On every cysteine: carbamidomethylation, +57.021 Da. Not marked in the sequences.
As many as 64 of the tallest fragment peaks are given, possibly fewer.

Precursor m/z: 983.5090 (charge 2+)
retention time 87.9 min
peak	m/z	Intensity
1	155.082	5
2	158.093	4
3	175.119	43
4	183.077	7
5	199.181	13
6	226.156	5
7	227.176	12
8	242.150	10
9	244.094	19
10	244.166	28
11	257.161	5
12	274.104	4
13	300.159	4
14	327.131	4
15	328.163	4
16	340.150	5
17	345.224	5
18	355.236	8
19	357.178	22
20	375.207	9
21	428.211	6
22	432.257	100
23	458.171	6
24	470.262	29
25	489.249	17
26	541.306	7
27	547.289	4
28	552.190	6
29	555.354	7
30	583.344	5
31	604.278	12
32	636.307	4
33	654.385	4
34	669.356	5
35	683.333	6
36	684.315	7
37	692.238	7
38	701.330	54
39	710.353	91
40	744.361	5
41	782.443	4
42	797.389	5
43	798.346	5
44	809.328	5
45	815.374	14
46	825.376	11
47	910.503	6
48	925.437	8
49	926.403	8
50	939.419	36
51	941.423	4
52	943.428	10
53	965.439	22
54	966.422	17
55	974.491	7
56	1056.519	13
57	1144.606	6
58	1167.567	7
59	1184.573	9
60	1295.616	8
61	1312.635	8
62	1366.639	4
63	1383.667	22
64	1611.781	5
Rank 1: ILQDIAQQLQNPN(+0.98)NMPK
Chance of being right: 95%
Modifications: deamidation on N13
Monoisotopic mass: 1964.9990 Da
Matched intensity: 43%
Bonds covered: 14 of 16
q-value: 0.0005
Observed mass: 1965.003 Da
Peak labels:
244.166  y2
375.207  y3
489.249  y4
604.278  y5
701.330  y6
815.374  y7
943.428  y8
1056.519  y9
1184.573  y10
1312.635  y11
1383.667  y12
1611.781  y14
227.176  b2
355.236  b3
470.262  b4
583.344  b5
654.385  b6
782.443  b7
910.503  b8
226.156  y2-H2O
798.346  y7-NH3
926.403  y8-NH3
1295.616  y11-NH3
1366.639  y12-NH3
797.389  y14-H2O(2+)
199.181  a2
555.354  a5
300.159  DIA internal
327.131  NPN(+0.98) internal
328.163  AQQ internal
357.178  LQD internal
458.171  PN(+0.98)NM internal

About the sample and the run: Source species: Bombyx mori. The peptides result from digestion with trypsin. Data were collected with HCD fragmentation on Orbitrap Exploris 480.